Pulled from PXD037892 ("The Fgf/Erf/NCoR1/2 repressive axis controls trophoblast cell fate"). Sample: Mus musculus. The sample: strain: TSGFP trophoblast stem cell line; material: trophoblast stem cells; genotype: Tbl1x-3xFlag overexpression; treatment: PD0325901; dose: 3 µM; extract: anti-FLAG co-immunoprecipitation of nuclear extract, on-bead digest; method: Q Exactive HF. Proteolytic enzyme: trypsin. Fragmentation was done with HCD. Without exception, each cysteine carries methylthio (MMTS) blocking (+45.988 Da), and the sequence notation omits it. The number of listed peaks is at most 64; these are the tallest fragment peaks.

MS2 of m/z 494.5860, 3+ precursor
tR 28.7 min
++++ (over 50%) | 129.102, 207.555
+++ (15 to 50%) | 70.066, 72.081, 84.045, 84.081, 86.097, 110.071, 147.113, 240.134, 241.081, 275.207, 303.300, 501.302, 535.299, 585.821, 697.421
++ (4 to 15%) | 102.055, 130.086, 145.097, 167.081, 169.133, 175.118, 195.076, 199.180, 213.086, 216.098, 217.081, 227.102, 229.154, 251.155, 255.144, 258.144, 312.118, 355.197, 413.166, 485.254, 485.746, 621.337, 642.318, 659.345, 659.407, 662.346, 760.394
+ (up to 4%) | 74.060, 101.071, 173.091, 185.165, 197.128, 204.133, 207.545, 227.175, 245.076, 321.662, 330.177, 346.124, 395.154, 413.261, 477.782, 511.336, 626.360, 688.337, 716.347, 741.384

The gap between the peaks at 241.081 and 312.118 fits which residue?
Gap: 71.037 | Match: alanine (A) | Residue mass: 71.037

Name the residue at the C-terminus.
Lysine [K].

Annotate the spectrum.
147.11 = y1 +K, 74.06 = y1(2+), 275.21 = y2 +K, 501.30 = y4 +PE, 251.16 = y4(2+), 697.42 = y6 +PV, 413.26 = y7(2+) +K, 477.78 = y8(2+) +E, 535.30 = y9(2+) +D, 585.82 = y10(2+) +T, 621.34 = y11(2+) +A, 241.08 = b2 +[-17.0265]-QE, 312.12 = b3 +A, 413.17 = b4 +T, 129.10 = y1-H2O, 130.09 = y1-NH3, 395.15 = b4-H2O, 84.05 = a1, 213.09 = a2, 346.12 = internal TDE, 355.20 = internal EKP, 70.07 = imm(P), 72.08 = imm(V), 84.08 = imm(K-NH3), 101.07 = imm(Q), 102.06 = imm(E)

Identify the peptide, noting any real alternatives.
[-17.0265]-QEATDEKPVPEKK (very high)
Another precursor seems to contribute: LRNEEVIDVHKK, charge 3, m/z 493.95; its peaks: 511.34 = y4, 626.36 = y5, 642.32 = b5, 741.38 = b6